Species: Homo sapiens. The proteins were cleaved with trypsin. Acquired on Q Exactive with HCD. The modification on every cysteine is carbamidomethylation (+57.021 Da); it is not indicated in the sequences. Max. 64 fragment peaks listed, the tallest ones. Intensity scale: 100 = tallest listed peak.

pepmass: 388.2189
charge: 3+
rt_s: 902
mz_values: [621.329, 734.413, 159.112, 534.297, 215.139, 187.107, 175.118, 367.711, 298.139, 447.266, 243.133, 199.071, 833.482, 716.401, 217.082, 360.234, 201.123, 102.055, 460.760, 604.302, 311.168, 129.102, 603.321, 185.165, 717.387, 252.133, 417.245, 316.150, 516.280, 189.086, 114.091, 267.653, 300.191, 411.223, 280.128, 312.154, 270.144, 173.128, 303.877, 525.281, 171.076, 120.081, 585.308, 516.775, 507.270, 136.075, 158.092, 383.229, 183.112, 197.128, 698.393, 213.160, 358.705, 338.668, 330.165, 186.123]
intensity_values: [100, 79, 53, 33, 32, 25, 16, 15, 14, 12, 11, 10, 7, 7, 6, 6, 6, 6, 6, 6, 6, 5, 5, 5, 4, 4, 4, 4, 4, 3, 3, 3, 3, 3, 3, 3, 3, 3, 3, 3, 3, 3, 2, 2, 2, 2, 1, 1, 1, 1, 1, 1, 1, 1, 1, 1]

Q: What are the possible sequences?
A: IESVLSSSGKR (confidence 0.99)

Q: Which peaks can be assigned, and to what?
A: y1 = 175.118, y3 = 360.234, y4 = 447.266, y5 = 534.297, y5²⁺ = 267.653, y6 = 621.329, y6²⁺ = 311.168, y7 = 734.413, y7²⁺ = 367.711, y8 = 833.482, y8²⁺ = 417.245, y9²⁺ = 460.760, y10²⁺ = 525.281, b2 = 243.133, b3 = 330.165, y1-NH3 = 158.092, y6-H2O = 603.321, y6-NH3 = 604.302, y7-H2O = 716.401, y7-NH3 = 717.387, y7-H2O²⁺ = 358.705, b3-H2O = 312.154, b4-H2O = 411.223, a2 = 215.139, int. SV-CO = 159.112, int. LS-CO = 173.128, int. LS-H2O = 183.112, int. VL-CO = 185.165, int. GK = 186.123, int. SV = 187.107, int. ES-CO = 189.086, int. ES-H2O = 199.071, int. LS = 201.123, int. VL = 213.160, int. ES = 217.082, int. ESV-H2O = 298.139, int. SVL = 300.191, int. ESV = 316.150, imm(E) = 102.055